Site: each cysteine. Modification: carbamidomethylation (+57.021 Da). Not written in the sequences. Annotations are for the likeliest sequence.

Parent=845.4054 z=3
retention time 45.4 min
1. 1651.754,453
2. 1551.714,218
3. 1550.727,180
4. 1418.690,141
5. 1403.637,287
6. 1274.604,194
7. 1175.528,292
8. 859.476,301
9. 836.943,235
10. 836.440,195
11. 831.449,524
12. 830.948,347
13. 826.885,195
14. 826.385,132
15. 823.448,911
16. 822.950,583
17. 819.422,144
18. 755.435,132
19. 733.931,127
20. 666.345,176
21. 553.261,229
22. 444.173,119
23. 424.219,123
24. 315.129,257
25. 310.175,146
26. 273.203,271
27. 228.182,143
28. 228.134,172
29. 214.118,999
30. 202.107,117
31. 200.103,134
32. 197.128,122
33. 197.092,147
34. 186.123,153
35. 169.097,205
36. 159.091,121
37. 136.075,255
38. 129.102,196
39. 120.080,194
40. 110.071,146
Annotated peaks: 310.175 y2 +YK | 424.219 y3 +N | 553.261 y4 +E | 666.345 y5 +I | 1175.528 y9 | 1274.604 y10 +V | 1403.637 y11 +E | 1550.727 y12 +F | 1651.754 y13 +T | 826.385 y13++ | 214.118 b2 +VN | 129.102 y1-H2O | 197.092 b2-NH3 | 186.123 a2 | 200.103 int(AQ) | 228.134 int(NI) | 315.129 int(DAQ) | 444.173 int(EDAQ) | 110.071 immonium H | 120.080 immonium F | 136.075 immonium Y | 826.885 y13++ iso1
Call: VNIEDAQITFEVDEQHIENYK (prob. 99%)
PTMs: none | Elemental formula: C111H168N28O40 | Mass error: -1.1 ppm | Cleavages seen: 10 of 20 | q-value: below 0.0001 | Protein: Large ribosomal subunit protein uL6 (rplF, A0A2A6EDS4) | Protein positions: 43-63 | Taxon: Prevotella intermedia | Neutral mass: 2533.194 Da

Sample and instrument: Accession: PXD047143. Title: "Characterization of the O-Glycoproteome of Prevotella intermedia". Material from Prevotella intermedia ATCC 25611 = DSM 20706 was analysed. Sample conditions: strain: ATCC 25611. The digest was prepared with trypsin. Mass spectrometer: Orbitrap Fusion Lumos.